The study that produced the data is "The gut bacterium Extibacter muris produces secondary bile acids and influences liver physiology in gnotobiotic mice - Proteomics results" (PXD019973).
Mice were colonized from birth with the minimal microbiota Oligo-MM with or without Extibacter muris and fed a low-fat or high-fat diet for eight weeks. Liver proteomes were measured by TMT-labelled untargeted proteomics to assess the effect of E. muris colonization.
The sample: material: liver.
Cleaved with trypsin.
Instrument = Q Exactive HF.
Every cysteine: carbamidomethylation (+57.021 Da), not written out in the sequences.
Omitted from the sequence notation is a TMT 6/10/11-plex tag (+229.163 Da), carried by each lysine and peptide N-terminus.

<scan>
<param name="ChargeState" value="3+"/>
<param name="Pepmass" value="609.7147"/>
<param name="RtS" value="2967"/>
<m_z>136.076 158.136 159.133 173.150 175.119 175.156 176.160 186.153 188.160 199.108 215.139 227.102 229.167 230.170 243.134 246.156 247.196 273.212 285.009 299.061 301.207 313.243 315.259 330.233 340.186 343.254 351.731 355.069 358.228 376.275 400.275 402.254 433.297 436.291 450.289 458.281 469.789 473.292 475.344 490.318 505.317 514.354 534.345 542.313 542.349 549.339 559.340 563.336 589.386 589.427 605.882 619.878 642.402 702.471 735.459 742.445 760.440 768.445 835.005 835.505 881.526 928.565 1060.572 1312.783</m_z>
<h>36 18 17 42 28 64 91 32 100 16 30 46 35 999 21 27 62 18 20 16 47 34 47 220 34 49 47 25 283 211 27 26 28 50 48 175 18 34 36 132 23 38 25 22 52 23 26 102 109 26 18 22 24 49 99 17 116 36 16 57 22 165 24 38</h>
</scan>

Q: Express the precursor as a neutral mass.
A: 1826.122 Da [(m/z − 1.00728) × 3].

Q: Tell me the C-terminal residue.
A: Lysine (K)

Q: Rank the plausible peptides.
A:
1) QPSKPEIVNK, high

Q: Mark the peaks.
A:
230.17 → whole tag
330.23 → a1
340.19 → int. PEI
358.23 → b1
376.28 → y1
450.29 → b4++
473.29 → y2-NH3
490.32 → y2
542.31 → b3
542.35 → int. PSK
563.34 → b6++
589.39 → y3
619.88 → b7++
702.47 → y4
735.46 → y9++
768.45 → int. PSKPE
881.53 → int. PSKPEI
928.57 → y6